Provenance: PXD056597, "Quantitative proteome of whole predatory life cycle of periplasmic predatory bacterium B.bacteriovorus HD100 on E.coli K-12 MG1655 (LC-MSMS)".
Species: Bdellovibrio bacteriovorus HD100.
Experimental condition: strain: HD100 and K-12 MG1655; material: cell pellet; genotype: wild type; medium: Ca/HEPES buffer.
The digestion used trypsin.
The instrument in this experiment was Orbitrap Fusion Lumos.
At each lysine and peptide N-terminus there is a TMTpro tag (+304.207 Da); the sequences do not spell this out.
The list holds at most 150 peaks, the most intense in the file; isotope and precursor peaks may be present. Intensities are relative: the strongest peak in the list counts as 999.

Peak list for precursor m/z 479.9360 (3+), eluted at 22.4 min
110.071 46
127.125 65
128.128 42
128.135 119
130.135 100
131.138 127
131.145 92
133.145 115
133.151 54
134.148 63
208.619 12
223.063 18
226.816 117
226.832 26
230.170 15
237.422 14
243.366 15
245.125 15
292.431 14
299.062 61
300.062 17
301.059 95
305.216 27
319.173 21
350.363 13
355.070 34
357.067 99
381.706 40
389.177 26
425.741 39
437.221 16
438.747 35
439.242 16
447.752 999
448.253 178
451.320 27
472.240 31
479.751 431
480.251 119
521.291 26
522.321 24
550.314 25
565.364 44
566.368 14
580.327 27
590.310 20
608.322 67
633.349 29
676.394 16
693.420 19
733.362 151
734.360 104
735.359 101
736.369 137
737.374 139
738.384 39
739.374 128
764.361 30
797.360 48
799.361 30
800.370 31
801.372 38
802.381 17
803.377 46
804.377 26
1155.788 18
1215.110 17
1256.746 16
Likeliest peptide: ESSHQNK
Estimated confidence: highly likely
Other possibilities: none
Error: -0.5 ppm
Explained intensity: 23%
Source protein: histidine kinase (Bd0620, Q6MQ63)
Location: 107-113
Measured neutral mass: 1436.786 Da
Order not fixed by the main ion series: E1-S2
Explained peaks:
110.071 imm(H)
127.125 reporter
128.128 reporter
128.135 reporter
130.135 reporter
131.138 reporter
131.145 reporter
133.145 reporter
133.151 reporter
134.148 reporter
305.216 tag ion
437.221 b5^2+
451.320 y1
521.291 b2
565.364 y2
566.368 y2 isotope
580.327 a3
590.310 b3-18
608.322 b3
676.394 y3-17
693.420 y3